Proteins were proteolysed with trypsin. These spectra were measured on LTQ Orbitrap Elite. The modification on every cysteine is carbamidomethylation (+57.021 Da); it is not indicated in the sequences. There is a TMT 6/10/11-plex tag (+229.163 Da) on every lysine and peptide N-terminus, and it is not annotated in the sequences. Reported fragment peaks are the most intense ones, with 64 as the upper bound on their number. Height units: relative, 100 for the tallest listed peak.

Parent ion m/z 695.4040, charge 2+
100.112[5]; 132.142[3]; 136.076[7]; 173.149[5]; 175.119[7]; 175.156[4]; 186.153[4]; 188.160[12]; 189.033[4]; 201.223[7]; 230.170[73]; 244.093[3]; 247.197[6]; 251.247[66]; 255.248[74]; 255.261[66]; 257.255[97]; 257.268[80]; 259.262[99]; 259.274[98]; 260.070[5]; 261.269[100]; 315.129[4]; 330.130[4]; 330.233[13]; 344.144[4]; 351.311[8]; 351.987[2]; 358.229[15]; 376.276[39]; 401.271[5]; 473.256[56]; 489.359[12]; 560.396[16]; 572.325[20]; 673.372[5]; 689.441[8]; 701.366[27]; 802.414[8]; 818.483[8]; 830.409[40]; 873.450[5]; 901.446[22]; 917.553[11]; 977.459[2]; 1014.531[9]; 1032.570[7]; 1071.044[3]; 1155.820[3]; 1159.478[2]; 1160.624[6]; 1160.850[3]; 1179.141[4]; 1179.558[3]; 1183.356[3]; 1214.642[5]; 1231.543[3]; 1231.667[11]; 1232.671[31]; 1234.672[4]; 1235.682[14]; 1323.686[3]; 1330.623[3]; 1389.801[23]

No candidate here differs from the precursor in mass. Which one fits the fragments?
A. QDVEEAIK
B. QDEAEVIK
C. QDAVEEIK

A

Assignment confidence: 99%
Marked peaks: {"cleaved tag": 230.170, "int EEA": 330.130, "a1": 330.233, "int DVE": 344.144, "b1": 358.229, "y1": 376.276, "b2": 473.256, "y2": 489.359, "y3": 560.396, "b3": 572.325, "a4": 673.372, "y4": 689.441, "b4": 701.366, "a5": 802.414, "y5": 818.483, "b5": 830.409, "a6": 873.450, "b6": 901.446, "y6": 917.553, "b7": 1014.531, "y7": 1032.570, "precursor": 1389.801}